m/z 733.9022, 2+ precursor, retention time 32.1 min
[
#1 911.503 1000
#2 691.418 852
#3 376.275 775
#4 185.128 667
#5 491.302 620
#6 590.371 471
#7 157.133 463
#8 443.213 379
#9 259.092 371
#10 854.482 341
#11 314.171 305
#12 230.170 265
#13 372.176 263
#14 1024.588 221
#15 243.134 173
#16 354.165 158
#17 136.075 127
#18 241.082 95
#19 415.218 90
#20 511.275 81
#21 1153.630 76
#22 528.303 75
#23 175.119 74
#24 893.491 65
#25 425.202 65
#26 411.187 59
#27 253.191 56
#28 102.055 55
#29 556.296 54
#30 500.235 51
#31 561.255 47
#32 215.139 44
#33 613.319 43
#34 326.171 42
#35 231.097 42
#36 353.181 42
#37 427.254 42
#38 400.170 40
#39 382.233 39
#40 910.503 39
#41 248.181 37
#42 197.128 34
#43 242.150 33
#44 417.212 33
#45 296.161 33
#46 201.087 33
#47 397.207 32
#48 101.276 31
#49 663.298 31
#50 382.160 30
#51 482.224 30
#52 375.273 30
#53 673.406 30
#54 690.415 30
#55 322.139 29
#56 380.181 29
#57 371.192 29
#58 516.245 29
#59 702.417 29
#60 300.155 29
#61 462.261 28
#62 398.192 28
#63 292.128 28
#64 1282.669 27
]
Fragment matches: 102.055 = E immonium; 136.075 = Y immonium; 157.133 = a2; 185.128 = b2; 215.139 = int(LE-CO); 230.170 = tag ion; 231.097 = int(EE-CO); 241.082 = int(EE-H2O); 243.134 = int(LE); 259.092 = int(EE); 296.161 = b3-H2O; 300.155 = int(ELG); 314.171 = b3; 322.139 = int(GYT); 354.165 = int(LEE-H2O); 372.176 = int(LEE); 376.275 = y1; 415.218 = a4; 425.202 = b4-H2O; 443.213 = b4; 491.302 = y2; 528.303 = a5; 556.296 = b5; 590.371 = y3; 613.319 = b6; 673.406 = y4-H2O; 691.418 = y4; 854.482 = y5; 893.491 = y6-H2O; 911.503 = y6; 1024.588 = y7; 1153.630 = y8; 1282.669 = y9
Matches:
* ALEELGYTVDK[TMT6plex] [0.99]
Mods: a TMT 6/10/11-plex tag on K11; Chemical formula: C63[13C]4H108N13[15N]O22; Error: +2.1 ppm; Share of listed intensity explained: 87%; Backbone bonds with an ion: 9 of 10; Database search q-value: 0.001; Protein match: Glycine betaine/L-proline ABC transporter substrate-binding protein ProX (proX, A0A6P1ZF96); Species: Oceanidesulfovibrio marinus; Observed mass: 1465.790 Da; Order not fixed by the main ion series: A1-L2

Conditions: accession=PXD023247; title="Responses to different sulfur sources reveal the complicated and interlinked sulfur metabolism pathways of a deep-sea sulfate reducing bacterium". Sample: Oceanidesulfovibrio marinus. Recorded for this sample: run type: fraction series; strain: CS1; material: cells. Protease for the digest: trypsin. The instrument was Q Exactive Plus, and the fragmentation method was HCD.